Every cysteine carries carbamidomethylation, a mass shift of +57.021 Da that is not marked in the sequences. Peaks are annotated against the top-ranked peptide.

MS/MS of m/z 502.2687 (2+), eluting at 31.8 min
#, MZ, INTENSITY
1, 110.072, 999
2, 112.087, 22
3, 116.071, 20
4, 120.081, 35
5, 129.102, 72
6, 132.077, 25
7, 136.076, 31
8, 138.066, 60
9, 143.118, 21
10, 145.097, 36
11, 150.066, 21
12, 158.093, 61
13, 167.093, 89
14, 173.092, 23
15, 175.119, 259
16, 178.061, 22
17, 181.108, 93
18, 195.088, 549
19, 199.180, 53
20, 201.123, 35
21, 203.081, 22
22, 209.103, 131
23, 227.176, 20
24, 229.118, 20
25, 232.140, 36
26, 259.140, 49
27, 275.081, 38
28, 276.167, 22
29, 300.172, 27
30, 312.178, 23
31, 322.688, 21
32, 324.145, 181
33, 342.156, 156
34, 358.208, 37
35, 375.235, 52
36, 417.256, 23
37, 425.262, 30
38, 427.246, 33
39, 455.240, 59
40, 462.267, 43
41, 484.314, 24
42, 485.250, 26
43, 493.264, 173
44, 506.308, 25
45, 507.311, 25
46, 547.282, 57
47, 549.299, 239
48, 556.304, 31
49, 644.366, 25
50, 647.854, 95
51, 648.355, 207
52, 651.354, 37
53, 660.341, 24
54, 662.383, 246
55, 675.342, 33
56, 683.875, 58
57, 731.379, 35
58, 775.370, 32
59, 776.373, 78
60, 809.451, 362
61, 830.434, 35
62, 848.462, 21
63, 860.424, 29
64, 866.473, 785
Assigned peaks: y(1) (175.119), y(2) (276.167), y(3) (375.235), y(4) (462.267), y(5) (549.299), y(6) (662.383), y(7) (809.451), y(8) (866.473), b(2) (195.088), b(3) (342.156), b(4) (455.240), y(1)-NH3 (158.093), y(2)-NH3 (259.140), y(3)-NH3 (358.208), y(6)-H2O^2 (322.688), y(8)-H2O (848.462), b(3)-H2O (324.145), a(2) (167.093), a(4) (427.246), precursor-H2O^2 (493.264), internal IS (201.123), immonium H (110.072), immonium R-NH3 (112.087), immonium F (120.081)
Top hit: HGFISSVTR (high)
Modifications: none
Elemental formula: C44H70N14O13
Calculated monoisotopic mass: 1002.5247 Da
Error: -1.8 ppm
Share of listed intensity explained: 72%
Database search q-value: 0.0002
Protein match: Ribosomal protein S8 (A0A0F7SVX9)
Measured neutral mass: 1002.523 Da

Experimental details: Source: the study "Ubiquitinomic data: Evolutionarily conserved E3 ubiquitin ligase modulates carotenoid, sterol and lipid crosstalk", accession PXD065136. Sampled organism(s): Phaffia rhodozyma. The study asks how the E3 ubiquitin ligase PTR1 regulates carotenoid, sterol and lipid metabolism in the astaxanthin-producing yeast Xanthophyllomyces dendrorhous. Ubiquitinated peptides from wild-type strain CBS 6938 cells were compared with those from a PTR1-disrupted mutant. Protease: trypsin. Instrument = Q Exactive HF-X; fragmentation = HCD.